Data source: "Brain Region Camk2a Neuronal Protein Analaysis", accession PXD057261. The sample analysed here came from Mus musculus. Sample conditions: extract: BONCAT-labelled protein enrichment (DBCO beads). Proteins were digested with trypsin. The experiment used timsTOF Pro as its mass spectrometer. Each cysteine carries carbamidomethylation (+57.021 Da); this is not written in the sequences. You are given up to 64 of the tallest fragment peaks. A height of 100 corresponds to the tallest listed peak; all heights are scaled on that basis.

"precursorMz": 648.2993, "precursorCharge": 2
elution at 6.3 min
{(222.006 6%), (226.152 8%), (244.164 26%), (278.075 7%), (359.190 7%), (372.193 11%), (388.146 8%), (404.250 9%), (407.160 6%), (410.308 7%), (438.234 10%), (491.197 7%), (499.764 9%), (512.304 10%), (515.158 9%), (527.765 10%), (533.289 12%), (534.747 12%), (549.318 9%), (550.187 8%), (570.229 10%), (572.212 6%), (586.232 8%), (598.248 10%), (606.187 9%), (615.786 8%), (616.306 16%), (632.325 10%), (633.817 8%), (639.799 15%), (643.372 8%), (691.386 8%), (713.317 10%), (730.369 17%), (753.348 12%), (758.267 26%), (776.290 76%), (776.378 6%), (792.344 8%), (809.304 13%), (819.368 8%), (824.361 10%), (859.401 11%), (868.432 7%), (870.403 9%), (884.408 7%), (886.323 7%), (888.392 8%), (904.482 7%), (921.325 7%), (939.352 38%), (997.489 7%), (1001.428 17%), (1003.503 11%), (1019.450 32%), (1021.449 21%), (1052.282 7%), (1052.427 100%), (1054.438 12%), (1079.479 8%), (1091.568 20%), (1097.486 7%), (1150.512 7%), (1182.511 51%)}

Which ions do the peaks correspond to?
- y2, 244.16
- y3, 359.19
- y6, 730.37
- y7, 859.40
- y8, 1019.45
- y9, 1182.51
- b6, 809.30
- b8, 1052.43
- y2-H2O, 226.15
- y8-H2O, 1001.43

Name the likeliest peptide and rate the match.
LYCENEKDPK, 99%

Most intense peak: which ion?
Identity of m/z 1052.427: b8 - the first 8 residues (LYCENEKD), charge 1+.

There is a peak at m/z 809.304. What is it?
The peak at m/z 809.304 is assigned to b6, which represents the first 6 residues (LYCENE), charge 1+.

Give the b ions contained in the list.
b6 and b8.

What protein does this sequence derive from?
Isoleucine--tRNA ligase, mitochondrial (Iars2, Q8BIJ6), residues 806 to 815.